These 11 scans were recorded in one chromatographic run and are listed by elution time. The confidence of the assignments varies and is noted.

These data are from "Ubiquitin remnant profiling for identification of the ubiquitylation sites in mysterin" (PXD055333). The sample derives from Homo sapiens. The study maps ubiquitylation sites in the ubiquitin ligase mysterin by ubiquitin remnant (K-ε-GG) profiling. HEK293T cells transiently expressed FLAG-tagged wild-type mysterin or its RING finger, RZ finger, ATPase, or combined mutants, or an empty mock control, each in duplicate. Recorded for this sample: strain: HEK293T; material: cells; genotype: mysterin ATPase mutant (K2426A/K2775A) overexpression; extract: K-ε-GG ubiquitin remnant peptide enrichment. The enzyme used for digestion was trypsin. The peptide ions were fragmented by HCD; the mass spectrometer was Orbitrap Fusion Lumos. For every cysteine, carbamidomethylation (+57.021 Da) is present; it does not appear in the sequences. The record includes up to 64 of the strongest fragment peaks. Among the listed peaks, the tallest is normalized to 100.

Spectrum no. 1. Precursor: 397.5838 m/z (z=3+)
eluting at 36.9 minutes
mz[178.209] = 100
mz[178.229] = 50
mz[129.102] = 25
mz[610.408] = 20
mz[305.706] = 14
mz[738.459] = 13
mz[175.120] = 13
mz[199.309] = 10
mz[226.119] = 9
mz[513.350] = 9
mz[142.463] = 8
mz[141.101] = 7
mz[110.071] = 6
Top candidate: LK[+114.0429]PGAPLRPK - 90%
Formula: C54H95N17O13 | Monoisotopic mass: 1189.7295 Da | Explained intensity: 29% | Taxon: Homo sapiens
Peaks accounted for:
y(1)-18 129.102
y(5)^2+ 305.706
y(4) 513.350
y(5) 610.408
y(7) 738.459

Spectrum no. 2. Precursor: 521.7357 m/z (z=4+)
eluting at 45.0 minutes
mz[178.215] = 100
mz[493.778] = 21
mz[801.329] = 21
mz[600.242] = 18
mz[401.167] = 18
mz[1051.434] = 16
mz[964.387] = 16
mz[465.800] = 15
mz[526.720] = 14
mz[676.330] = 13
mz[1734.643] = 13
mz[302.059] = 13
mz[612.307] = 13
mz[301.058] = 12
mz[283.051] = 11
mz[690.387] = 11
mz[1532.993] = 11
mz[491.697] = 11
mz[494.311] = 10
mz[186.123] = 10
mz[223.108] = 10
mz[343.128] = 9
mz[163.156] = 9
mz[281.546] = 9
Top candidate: VSK[+114.0429]ASADLM[+15.9949]SYCEEHAR - 60%
Peaks accounted for:
y(6)^2+ 401.167
y(6) 801.329
y(7) 964.387
y(8) 1051.434

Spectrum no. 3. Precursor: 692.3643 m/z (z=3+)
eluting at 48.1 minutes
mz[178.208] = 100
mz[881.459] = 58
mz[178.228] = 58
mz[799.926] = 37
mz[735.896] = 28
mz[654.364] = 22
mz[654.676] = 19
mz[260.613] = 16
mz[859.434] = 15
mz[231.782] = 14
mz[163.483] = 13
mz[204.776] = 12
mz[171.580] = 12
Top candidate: AK[+114.0429]YQYGGLNSGRPVTPPR - 60%
Peaks accounted for:
y(13)^2+ 654.364
y(14)^2+ 735.896
y(15)^2+ 799.926
y(16)^2+ 881.459

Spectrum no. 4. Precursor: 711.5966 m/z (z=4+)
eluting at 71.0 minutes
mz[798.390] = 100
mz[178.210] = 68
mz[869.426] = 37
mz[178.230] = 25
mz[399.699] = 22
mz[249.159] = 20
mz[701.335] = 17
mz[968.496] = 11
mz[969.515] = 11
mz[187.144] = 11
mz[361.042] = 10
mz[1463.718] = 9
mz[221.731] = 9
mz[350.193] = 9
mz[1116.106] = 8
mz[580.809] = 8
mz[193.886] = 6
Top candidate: YLAK[+114.0429]NSATLFSASDYEVAPPEYHR - 60%
Peaks accounted for:
a(2) 249.159
y(6)^2+ 399.699
y(5) 701.335
y(6) 798.390
y(7) 869.426
y(8) 968.496

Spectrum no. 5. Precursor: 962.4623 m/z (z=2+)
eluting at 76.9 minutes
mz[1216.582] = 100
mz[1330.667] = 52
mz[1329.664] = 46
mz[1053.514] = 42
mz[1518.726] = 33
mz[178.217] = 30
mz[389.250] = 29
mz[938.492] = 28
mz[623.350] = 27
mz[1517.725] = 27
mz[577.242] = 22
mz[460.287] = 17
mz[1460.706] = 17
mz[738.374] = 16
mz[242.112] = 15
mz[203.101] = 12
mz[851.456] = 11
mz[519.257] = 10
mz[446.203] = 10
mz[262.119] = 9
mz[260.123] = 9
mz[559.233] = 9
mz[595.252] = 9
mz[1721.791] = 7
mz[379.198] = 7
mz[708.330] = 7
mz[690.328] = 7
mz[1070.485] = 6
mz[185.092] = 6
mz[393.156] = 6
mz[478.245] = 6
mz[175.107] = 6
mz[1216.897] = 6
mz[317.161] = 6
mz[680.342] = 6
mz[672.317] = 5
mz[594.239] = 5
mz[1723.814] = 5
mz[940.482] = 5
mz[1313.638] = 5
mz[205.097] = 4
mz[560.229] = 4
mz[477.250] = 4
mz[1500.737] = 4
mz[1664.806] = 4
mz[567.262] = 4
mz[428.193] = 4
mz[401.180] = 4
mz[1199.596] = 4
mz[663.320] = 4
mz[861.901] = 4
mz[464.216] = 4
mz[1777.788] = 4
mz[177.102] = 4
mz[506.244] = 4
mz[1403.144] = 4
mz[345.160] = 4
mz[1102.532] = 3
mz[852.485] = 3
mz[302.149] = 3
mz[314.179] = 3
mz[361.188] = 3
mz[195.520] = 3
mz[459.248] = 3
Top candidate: TTGFGMIYDSLDYAK[+114.0429]K - 98%
Formula: C86H130N20O28S | Monoisotopic mass: 1922.9084 Da | Explained intensity: 77% | Taxon: Homo sapiens
Peaks accounted for:
a(2) 175.107
int. GF-28 177.102
b(2)-18 185.092
b(2) 203.101
int. GF 205.097
b(3)-18 242.112
b(3) 260.123
int. GFG 262.119
int. AK[+114.0429] 314.179
y(2) 389.250
int. GFGM 393.156
b(5)-18 446.203
y(3) 460.287
b(5) 464.216
a(6) 567.262
b(6)-18 577.242
b(6) 595.252
y(4) 623.350
a(7) 680.342
b(7)-18 690.328
b(7) 708.330
y(5) 738.374
y(6) 851.456
y(7) 938.492
y(8) 1053.514
y(9) 1216.582
y(10) 1329.664
y(10) 13C 1330.667
y(11) 1460.706
y(12) 1517.725
y(12) 13C 1518.726
y(13) 1664.806
b(15) 1777.788

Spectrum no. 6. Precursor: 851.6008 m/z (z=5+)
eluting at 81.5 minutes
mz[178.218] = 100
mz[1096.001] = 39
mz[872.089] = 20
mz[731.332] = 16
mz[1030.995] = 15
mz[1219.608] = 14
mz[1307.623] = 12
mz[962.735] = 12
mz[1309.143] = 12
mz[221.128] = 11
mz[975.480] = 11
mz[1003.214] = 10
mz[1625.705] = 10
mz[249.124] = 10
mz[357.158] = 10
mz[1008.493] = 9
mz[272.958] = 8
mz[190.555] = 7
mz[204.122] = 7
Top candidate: FTCPVCLEVYEK[+114.0429]PVQVPCGHVFCSACLQECLKPK - 60%
Peaks accounted for:
a(2) 221.128
b(2) 249.124
int. CPV 357.158
b(21)^3+ 872.089
y(18)^2+ 1096.001
b(21)^2+ 1307.623

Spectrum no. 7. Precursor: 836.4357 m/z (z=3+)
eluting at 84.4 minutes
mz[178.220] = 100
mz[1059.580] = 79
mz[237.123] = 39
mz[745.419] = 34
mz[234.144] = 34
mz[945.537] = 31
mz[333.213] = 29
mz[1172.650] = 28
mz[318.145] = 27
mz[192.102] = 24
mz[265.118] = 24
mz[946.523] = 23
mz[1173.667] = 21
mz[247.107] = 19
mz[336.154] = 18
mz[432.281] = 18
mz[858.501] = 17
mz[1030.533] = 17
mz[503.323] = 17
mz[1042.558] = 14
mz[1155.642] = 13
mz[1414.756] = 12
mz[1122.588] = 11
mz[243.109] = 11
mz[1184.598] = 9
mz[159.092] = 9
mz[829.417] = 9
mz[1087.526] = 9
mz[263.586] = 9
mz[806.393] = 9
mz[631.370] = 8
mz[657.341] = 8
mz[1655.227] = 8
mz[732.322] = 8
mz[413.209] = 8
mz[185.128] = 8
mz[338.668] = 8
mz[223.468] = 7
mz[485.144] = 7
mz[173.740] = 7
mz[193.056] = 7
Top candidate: YTALDK[+114.0429]WTNQLNSLNQAVVSK - 99%
Formula: C110H175N31O36 | Monoisotopic mass: 2506.2816 Da | Explained intensity: 63% | Taxon: Homo sapiens
Peaks accounted for:
immonium W 159.092
int. AL 185.128
y(2) 234.144
a(2) 237.123
int. NQ 243.109
b(2)-18 247.107
b(2) 265.118
b(3)-18 318.145
y(3) 333.213
b(3) 336.154
y(4) 432.281
y(5) 503.323
y(6) 631.370
y(7) 745.419
b(6) 806.393
y(8) 858.501
y(9) 945.537
y(10)-17 1042.558
y(10) 1059.580
y(11)-17 1155.642
y(11) 1172.650
y(13) 1414.756

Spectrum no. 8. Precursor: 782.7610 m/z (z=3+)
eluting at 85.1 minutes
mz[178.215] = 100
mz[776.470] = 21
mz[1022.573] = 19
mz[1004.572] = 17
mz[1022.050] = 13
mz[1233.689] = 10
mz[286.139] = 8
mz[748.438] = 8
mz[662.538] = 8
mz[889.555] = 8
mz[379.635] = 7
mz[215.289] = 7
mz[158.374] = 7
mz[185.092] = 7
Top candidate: TTTPQQTK[+114.0429]ITQDIFQQLLK - 90%
Formula: C103H172N28O34 | Monoisotopic mass: 2345.2591 Da | Explained intensity: 22% | Taxon: Homo sapiens
Peaks accounted for:
b(2)-18 185.092
b(3)-18 286.139
y(6) 776.470
y(7) 889.555
y(10) 1233.689

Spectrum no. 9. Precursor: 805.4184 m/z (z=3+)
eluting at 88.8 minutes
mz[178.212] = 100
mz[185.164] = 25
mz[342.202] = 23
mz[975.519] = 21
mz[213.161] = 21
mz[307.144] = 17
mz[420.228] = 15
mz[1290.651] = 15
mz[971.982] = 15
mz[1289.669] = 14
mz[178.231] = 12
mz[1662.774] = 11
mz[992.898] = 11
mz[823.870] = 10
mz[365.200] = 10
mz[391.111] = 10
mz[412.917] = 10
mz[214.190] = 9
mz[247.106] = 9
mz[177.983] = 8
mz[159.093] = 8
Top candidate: VLELQGLGWEGQEAEK[+114.0429]ILCK - 90%
Formula: C106H172N28O34S | Monoisotopic mass: 2413.2311 Da | Explained intensity: 43% | Taxon: Homo sapiens
Peaks accounted for:
immonium W 159.093
a(2) 185.164
b(2) 213.161
y(2) 307.144
b(3) 342.202
y(3) 420.228
y(16)-17^2+ 971.982
y(7) 975.519
y(10) 1289.669

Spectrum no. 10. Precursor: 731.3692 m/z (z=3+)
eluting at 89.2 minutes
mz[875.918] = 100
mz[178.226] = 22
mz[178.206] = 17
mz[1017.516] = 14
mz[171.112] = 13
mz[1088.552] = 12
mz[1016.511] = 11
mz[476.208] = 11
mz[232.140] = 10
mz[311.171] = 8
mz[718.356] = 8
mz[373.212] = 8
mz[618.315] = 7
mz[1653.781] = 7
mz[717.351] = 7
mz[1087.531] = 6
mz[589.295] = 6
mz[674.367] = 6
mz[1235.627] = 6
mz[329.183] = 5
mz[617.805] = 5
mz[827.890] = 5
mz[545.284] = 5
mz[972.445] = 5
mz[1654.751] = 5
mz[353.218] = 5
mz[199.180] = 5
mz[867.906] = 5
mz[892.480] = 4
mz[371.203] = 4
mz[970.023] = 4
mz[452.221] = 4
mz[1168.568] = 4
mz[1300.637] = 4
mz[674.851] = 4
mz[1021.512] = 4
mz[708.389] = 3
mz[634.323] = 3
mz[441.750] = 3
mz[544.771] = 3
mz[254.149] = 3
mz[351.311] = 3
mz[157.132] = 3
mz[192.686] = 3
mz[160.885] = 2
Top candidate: AVASLPPEQMFELMKQMK[+114.0429] - 70%; AVASLPPEQMFELMK[+114.0429]QMK - 20%
Peaks accounted for for the leading candidate:
b(2) 171.112
b(4)-18 311.171
b(4) 329.183
y(13)^2+ 875.918
y(6) 892.480
y(7) 1021.512
y(8) 1168.568
b(12) 1300.637
y(12) 1653.781

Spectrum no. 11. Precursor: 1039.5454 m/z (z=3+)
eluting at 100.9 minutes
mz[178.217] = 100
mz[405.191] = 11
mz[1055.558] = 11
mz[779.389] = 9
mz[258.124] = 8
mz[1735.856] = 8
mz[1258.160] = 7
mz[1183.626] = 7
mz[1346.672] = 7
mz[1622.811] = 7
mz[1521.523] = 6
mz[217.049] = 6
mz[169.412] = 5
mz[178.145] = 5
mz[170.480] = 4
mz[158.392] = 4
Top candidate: AWFVVPENEPLVLYIYGAPQDVK[+114.0429]AQR - 60%
Peaks accounted for:
b(2) 258.124
b(3) 405.191
y(8) 1055.558
y(10) 1183.626
y(11) 1346.672
y(13) 1622.811